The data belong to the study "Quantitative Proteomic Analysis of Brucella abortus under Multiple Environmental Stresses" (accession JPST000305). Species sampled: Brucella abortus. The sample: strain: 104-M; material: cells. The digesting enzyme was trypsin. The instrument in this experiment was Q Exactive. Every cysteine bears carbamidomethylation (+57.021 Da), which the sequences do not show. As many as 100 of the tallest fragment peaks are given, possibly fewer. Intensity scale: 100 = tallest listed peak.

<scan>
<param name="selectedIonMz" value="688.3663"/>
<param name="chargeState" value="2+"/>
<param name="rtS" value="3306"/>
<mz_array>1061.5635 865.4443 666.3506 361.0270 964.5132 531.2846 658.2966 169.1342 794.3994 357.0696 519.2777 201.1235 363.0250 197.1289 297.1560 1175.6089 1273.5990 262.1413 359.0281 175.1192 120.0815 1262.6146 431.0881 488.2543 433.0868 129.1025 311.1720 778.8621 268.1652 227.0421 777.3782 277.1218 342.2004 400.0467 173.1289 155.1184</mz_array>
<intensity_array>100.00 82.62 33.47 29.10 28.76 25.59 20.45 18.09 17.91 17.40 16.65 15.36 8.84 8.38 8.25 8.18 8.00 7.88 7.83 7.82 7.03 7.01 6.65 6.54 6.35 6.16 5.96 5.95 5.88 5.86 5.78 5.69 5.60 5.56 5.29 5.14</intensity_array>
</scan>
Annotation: [(120.0815, "immonium F"), (129.1025, "y1-H2O"), (169.1342, "PV-CO internal"), (173.1289, "a2"), (197.1289, "PV internal"), (201.1235, "b2"), (262.1413, "y2"), (268.1652, "PVA internal"), (297.1560, "b3-H2O"), (311.1720, "NPV internal"), (519.2777, "y5"), (531.2846, "y10++"), (666.3506, "y6"), (777.3782, "y7-NH3"), (794.3994, "y7"), (865.4443, "y8"), (964.5132, "y9"), (1061.5635, "y10"), (1175.6089, "y11")]
Match: ISNPVAQFSGLDK, confident, 99%
Modified residues: none | Precursor mass error: +2.7 ppm | Share of listed intensity explained: 72% | Source protein: DUF2155 domain-containing protein (BruAb1_0915, Q57DK5) | Observed mass: 1374.718 Da